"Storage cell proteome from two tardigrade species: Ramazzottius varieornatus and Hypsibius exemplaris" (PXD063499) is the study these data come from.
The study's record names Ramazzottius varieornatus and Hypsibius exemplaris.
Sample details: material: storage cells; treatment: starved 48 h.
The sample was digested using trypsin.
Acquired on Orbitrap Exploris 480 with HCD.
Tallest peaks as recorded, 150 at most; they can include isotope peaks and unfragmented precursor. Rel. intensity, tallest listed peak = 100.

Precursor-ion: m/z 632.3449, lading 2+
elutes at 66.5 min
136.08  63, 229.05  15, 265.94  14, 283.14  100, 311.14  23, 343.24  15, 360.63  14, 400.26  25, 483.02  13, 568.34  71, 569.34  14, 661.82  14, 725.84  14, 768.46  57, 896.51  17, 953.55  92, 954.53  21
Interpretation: FYGQSLPAGPVK, probability 90%
PTMs: none; Formula: C60H90N14O16; Calculated mass: 1262.6659 Da; Error: +7.4 ppm; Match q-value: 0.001; Species: Hypsibius exemplaris; Precursor neutral mass: 1262.675 Da
Peak labels: 136.08: Y immonium, 283.14: a2, 311.14: b2, 343.24: y3, 400.26: y4, 568.34: y6, 569.34: y6 isotope, 768.46: y8, 896.51: y9, 953.55: y10